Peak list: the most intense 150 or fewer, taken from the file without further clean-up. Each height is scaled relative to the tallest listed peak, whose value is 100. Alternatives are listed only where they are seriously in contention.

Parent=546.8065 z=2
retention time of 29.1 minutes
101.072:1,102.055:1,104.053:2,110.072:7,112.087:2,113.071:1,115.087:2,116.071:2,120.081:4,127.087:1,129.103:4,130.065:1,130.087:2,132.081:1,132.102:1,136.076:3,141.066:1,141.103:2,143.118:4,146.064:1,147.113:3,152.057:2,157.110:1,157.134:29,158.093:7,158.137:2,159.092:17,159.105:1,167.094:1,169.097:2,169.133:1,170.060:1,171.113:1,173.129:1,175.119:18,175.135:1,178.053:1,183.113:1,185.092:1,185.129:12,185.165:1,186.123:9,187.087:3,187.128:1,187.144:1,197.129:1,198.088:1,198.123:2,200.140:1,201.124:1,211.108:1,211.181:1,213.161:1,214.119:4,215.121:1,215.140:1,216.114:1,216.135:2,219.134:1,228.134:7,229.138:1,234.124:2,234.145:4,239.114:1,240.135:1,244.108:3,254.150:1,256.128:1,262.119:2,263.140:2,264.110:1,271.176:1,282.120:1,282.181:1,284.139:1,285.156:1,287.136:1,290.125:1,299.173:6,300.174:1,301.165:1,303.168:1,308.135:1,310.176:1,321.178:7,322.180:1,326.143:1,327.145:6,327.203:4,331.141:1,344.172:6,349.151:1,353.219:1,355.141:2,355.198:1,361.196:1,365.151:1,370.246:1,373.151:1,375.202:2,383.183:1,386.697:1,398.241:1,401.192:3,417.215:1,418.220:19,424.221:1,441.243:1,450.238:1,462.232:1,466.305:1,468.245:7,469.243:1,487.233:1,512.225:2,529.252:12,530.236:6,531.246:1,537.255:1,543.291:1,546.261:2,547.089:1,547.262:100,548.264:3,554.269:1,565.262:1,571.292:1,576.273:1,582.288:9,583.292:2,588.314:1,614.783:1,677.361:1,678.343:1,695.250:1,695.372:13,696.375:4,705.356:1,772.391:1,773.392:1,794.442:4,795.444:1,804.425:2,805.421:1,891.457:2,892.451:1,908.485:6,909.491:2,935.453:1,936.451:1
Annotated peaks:
147.113 y1 +K
234.145 y2 +S
321.178 y3 +S
468.245 y4 +F
582.288 y5 +N
695.372 y6 +L
794.442 y7 +V
908.485 y8 +N
185.129 b2 +AL
299.173 b3 +N
398.241 b4 +V
129.103 y1-H2O
130.087 y1-NH3
216.135 y2-H2O
303.168 y3-H2O
450.238 y4-H2O
565.262 y5-NH3
677.361 y6-H2O
678.343 y6-NH3
891.457 y8-NH3
157.134 a2
271.176 a3
370.246 a4
327.203 internal-LNV
331.141 internal-NFS-H2O
349.151 internal-NFS
375.202 internal-LNF
441.243 internal-NVLN
462.232 internal-LNFS
120.081 F immonium
158.137 a2 isotope
300.174 b3 isotope
322.180 y3 isotope
583.292 y5 isotope
696.375 y6 isotope
795.444 y7 isotope
909.491 y8 isotope
Candidate sequences:
1. ALNVLNFSSK [confident]
Modified residues: none; Mass error: +0.9 ppm; Cleavages seen: 8 of 9

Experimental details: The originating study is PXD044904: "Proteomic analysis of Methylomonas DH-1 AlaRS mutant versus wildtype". The analysed material came from Methylomonas sp. Sample details: strain: DH-1; material: cells; medium: nitrate mineral salts medium with 20% methane. The sample was digested using trypsin. Which instrument and fragmentation? Q Exactive Plus and HCD.